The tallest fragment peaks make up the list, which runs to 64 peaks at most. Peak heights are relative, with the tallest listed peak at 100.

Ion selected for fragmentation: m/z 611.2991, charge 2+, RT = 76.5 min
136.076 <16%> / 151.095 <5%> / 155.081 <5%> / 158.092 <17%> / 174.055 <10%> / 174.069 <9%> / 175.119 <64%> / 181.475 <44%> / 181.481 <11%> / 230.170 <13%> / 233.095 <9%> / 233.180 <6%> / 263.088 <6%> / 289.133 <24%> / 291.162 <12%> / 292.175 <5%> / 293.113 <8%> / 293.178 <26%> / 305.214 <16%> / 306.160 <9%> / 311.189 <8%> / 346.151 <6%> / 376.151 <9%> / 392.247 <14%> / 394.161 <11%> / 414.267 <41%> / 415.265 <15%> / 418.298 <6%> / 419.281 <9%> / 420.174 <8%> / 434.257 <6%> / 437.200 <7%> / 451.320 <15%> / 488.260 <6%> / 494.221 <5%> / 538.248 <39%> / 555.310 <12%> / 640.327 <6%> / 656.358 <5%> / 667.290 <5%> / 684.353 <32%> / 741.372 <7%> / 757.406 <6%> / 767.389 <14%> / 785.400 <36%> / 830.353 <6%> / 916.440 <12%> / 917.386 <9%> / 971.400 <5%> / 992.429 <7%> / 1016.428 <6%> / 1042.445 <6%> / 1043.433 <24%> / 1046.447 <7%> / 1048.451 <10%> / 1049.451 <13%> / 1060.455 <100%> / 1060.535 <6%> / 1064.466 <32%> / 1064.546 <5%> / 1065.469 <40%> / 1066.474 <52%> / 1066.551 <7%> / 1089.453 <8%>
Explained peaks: y1 +R at 175.12; y2 +M at 306.16; y3 +M at 437.20; y4 +T at 538.25; y5 +E at 667.29; y6 +Y at 830.35; b1 +(+304.21)-S at 392.25; b2 +Y at 555.31; b3 +E at 684.35; b4 +T at 785.40; b5 +M at 916.44; y1-NH3 at 158.09; y2-NH3 at 289.13; y3-NH3 at 420.17; b4-H2O at 767.39; a3 at 656.36; a4 at 757.41; int(YET-H2O) at 376.15; int(YET) at 394.16; Imm-Y at 136.08; tag ion at 305.21
Rank 1: (+304.21)-SYETMMR
Match confidence: 0.99
Modifications: a TMTpro tag on the N-terminus
Formula: C45[13C]7H85N11[15N]2O16S2
Share of listed intensity explained: 36%
Backbone bonds with an ion: 6 of 6
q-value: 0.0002
Precursor neutral mass: 1220.584 Da
Order taken from the database: none

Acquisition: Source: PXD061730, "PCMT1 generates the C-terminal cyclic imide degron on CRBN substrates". The study's record names Homo sapiens and Mus musculus. Conditions of this sample: run type: fraction series; material: hippocampus; tmt channels: wild type and Crbn knockout mice (4 each); fraction: 4. Proteolytic enzyme: trypsin. Instrument = Orbitrap Eclipse; fragmentation = HCD.